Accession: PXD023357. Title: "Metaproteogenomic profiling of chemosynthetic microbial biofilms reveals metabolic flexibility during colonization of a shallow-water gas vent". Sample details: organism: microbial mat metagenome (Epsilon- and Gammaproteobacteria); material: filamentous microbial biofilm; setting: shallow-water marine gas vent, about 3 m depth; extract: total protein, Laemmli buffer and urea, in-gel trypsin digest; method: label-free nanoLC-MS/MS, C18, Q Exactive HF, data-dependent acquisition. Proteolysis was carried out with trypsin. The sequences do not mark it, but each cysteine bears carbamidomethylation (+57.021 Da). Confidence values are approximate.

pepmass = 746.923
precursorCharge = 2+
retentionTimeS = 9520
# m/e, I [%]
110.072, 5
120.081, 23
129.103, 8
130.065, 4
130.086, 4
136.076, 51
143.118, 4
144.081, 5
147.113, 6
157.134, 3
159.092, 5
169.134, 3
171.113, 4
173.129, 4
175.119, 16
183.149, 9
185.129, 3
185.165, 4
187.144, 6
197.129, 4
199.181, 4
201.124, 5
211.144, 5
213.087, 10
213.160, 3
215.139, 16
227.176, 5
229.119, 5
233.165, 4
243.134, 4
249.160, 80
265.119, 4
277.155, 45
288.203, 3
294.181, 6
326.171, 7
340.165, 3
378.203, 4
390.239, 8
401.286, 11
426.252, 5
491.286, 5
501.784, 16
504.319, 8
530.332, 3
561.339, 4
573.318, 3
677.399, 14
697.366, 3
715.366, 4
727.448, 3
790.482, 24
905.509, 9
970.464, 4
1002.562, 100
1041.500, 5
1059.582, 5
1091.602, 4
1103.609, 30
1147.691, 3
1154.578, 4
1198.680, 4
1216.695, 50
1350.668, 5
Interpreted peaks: 175.119: y1; 288.203: y2; 401.286: y3; 530.332: y4; 677.399: y5; 790.482: y6; 905.509: y7; 1002.562: y8; 501.784: y8^2; 1103.609: y9; 1216.695: y10; 277.155: b2; 390.239: b3; 491.286: b4; 1198.680: y10-H2O; 249.160: a2; 187.144: int. LT-CO; 197.129: int. LT-H2O; 199.181: int. IL-CO; 201.124: int. DI-CO; 213.087: int. PD; 215.139: int. LT; 227.176: int. IL; 229.119: int. DI; 243.134: int. EI; 326.171: int. PDI; 715.366: int. PDIFEI; 120.081: imm F; 136.076: imm Y
Shortlist: {"YILTPDIFEILR": "99%"}
Modifications: none
Monoisotopic mass: 1491.8337 Da
Matched intensity: 78%
Backbone bonds with an ion: 10 of 11
Measured neutral mass: 1491.831 Da